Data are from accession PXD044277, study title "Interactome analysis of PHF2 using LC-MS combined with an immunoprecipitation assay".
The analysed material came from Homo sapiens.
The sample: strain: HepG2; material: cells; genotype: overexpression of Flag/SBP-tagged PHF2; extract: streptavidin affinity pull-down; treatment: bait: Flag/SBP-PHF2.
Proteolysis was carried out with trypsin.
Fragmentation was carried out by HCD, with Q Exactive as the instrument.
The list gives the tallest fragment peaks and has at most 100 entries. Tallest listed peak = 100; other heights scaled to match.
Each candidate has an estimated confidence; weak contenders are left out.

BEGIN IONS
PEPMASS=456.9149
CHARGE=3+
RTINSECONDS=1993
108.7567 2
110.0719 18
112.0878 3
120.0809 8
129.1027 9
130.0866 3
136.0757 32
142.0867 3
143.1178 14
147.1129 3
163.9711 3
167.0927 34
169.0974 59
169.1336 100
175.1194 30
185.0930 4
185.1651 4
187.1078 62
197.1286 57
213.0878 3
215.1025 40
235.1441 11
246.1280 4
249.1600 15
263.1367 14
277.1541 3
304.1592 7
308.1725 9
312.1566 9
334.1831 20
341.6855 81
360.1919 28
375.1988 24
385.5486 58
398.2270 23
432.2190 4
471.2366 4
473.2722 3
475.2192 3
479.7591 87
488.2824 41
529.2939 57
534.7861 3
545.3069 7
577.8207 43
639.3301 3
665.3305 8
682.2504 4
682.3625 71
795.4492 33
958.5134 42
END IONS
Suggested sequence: VDPVYIH[+57.0215]LAER
Assignment confidence: 75%
Also possible: none in contention
Fragment ions: 110.0719 is imm. H; 112.0878 is imm. R-NH3; 136.0757 is imm. Y; 169.1336 is internal PV-CO; 175.1194 is y(1); 185.0930 is internal DP-CO; 187.1078 is a(2); 197.1286 is internal PV; 213.0878 is internal DP; 215.1025 is b(2); 235.1441 is internal VY-CO; 249.1600 is internal YI-CO; 263.1367 is internal VY; 277.1541 is internal YI; 304.1592 is y(2); 308.1725 is internal IH[+57.0215]; 312.1566 is b(3); 341.6855 is y(5)^2; 360.1919 is internal PVY; 375.1988 is y(3); 385.5486 is y(9)^3; 398.2270 is y(6)^2; 471.2366 is internal YIH[+57.0215]; 475.2192 is internal DPVY; 479.7591 is y(7)^2; 488.2824 is y(4); 529.2939 is y(8)^2; 577.8207 is y(9)^2; 665.3305 is y(5)-NH3; 682.3625 is y(5); 795.4492 is y(6); 958.5134 is y(7)